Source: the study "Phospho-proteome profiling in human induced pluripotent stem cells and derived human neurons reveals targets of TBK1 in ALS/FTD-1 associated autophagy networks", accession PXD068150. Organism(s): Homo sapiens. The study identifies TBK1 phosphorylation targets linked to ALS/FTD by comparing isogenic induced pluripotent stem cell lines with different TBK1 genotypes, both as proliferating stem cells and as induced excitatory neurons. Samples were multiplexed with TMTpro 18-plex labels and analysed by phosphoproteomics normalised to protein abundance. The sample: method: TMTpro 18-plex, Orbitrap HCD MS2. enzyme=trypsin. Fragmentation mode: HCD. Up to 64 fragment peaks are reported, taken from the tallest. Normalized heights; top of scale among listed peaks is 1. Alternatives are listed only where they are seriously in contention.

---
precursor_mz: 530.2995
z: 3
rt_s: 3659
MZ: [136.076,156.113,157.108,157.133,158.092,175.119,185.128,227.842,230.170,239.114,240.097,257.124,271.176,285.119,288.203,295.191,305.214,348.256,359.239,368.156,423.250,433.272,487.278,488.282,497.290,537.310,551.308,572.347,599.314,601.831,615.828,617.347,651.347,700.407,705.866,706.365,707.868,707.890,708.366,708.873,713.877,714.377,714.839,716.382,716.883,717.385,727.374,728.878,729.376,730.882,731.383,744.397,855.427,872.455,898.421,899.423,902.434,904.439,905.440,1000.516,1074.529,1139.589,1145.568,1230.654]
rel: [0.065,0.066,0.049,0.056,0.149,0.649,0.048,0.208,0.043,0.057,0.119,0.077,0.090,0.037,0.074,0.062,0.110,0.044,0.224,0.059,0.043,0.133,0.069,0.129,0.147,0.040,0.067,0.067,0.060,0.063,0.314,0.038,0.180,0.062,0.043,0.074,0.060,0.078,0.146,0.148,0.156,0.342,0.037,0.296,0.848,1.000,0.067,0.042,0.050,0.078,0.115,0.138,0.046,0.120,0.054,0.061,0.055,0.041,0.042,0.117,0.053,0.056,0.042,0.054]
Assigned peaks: {"157.108": "y1-H2O", "158.092": "y1-NH3", "175.119": "y1", "271.176": "y2-NH3", "288.203": "y2", "295.191": "b2(2+)", "305.214": "tag ion", "359.239": "y3", "423.250": "b4(2+)", "433.272": "b1", "487.278": "b5(2+)", "488.282": "y4", "551.308": "b6(2+)", "572.347": "b2-NH3", "599.314": "y5-NH3", "615.828": "b7(2+)", "651.347": "b8(2+)", "700.407": "b3-NH3", "707.890": "b9(2+)", "727.374": "y6-NH3", "744.397": "y6", "855.427": "y7-NH3", "872.455": "y7", "1000.516": "y8", "1139.589": "y9-NH3", "1230.654": "b7"}
Likeliest peptide: (+304.21)-QRQQQQEALR
Certainty: confident, 99%
Next best: nothing close
Modified residues: a TMTpro tag on the N-terminus
Calculated monoisotopic mass: 1587.8766 Da
Mass error: +0.0 ppm
Organism: Homo sapiens